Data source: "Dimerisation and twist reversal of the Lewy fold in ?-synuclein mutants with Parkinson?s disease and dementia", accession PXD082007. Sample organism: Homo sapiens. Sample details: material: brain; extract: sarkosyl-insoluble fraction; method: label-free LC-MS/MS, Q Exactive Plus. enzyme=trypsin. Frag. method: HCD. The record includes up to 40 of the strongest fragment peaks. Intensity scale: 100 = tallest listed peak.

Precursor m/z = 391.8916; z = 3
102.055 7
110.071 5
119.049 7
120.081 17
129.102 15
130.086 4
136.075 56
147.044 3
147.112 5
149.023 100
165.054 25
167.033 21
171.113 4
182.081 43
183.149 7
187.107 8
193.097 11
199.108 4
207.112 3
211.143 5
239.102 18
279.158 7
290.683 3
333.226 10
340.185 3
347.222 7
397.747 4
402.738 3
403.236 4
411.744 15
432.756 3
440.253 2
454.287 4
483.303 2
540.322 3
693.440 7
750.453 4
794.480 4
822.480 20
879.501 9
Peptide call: KRPTPLEIGY (0.99)
Formula: C54H88N14O15
Cleavages seen: 6 of 9
Protein: Protein piccolo (PCLO, Q9Y6V0)
Species: Homo sapiens
Observed mass: 1172.653 Da
Specificity: one end was not made by the enzyme
Annotated peaks:
immonium Y	136.08
y1	182.08
b7	822.48
y2	239.10
b7 2+	411.74
b6	693.44
immonium E	102.06
b6 2+	347.22
b7-NH3 2+	403.24
b5 2+	290.68
internal PLE	340.19
b7-H2O 2+	402.74
b4	483.30